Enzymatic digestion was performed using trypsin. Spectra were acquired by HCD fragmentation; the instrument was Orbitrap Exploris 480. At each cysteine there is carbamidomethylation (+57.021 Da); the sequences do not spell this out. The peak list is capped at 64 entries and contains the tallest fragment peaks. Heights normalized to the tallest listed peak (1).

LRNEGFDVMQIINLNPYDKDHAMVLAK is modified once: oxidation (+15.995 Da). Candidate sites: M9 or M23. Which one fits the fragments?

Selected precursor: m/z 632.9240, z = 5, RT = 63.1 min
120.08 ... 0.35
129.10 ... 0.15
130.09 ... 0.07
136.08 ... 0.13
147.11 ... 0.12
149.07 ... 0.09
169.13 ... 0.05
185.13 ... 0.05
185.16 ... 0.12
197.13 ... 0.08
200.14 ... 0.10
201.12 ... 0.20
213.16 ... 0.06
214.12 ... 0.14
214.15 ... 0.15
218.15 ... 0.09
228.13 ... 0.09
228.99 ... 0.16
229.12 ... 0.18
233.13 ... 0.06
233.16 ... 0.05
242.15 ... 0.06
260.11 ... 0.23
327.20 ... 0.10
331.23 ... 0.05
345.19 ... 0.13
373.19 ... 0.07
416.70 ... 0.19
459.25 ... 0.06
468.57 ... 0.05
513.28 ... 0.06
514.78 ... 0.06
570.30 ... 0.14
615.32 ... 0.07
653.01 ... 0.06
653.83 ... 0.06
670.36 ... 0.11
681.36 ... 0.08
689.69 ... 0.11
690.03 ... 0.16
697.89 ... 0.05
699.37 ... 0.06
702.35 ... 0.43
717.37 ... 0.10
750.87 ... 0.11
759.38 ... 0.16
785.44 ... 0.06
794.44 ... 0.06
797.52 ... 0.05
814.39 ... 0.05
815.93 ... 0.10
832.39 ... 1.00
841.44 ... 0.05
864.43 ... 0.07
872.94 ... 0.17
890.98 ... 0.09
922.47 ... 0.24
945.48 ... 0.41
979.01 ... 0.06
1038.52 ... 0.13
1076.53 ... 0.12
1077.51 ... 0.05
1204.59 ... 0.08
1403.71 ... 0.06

For y12(2+) at 702.35, y13(2+) at 759.38 and y15(2+) at 872.94, M23 gives a match and placement on M9 gives none. The site turns out to be M23: LRNEGFDVMQIINLNPYDKDHAM(ox)VLAK.

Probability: 99%
Peak assignments:
120.08,imm. F
129.10,y1-H2O
130.09,y1-NH3
136.08,imm. Y
147.11,y1
185.13,int LA
185.16,int VL-CO
200.14,y2-H2O
201.12,y2-NH3
213.16,int VL
214.15,int QI-CO
218.15,y2
228.13,int IN
242.15,int QI
260.11,int MQ
331.23,y3
373.19,int MQI
416.70,b7(2+)
468.57,y12(3+)
513.28,b4
514.78,y9(2+)
570.30,b5
653.83,y11(2+)
702.35,y12(2+)
717.37,b6
750.87,y13-NH3(2+)
759.38,y13(2+)
785.44,y7
814.39,b7-H2O
815.93,y14(2+)
832.39,b7
864.43,y22(3+)
872.94,y15(2+)
1403.71,y12